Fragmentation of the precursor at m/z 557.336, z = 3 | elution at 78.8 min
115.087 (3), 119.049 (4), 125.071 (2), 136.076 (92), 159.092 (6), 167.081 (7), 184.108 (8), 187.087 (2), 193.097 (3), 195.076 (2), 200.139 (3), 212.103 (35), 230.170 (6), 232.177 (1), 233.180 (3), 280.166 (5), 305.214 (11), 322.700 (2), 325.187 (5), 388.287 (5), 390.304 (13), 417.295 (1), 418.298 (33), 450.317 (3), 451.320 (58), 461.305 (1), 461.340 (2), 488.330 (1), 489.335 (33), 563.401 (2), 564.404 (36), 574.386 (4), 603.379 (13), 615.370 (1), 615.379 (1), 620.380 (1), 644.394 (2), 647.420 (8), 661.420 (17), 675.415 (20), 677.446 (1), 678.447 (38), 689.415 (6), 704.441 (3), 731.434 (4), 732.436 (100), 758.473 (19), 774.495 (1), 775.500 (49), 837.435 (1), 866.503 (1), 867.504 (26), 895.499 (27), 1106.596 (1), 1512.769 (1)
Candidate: [TMTpro]-IAWGYPNLK[TMTpro]
Assignment confidence: 99%
Mods: a TMTpro tag on the N-terminus and a TMTpro tag on K9
Chemical formula: C68[13C]14H126N14[15N]4O18
Explained intensity: 87%
Bonds covered: 8 of 8
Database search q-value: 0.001
Neutral mass: 1668.986 Da
Cleavage: one end was not made by the enzyme
Order not shown by the fragments: none
Fragment annotation: 732.436: b4 | 136.076: imm(Y) | 451.320: y1 | 775.500: y4 | 678.447: y3 | 564.404: y2 | 212.103: internal-PN | 489.335: b2 | 418.298: b1 | 895.499: b5 | 867.504: a5 | 675.415: b3 | 758.473: y4-17 | 661.420: y3-17 | 390.304: a1 | 305.214: whole tag | 647.420: a3 | 184.108: internal-PN-28 | 159.092: imm(W) | 325.187: internal-PNL | 704.441: a4 | 461.340: a2 | 1106.596: b7

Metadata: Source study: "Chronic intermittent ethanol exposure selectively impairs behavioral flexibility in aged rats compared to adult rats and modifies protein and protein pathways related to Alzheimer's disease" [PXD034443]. The origin of the sample is Rattus norvegicus. Experimental condition: material: hippocampus; time: young adult (8 weeks old at start); tmt mix: ethanol gavage and water gavage rats; fraction: 22. Peptides were generated by digestion with trypsin. Data acquired on Q Exactive HF.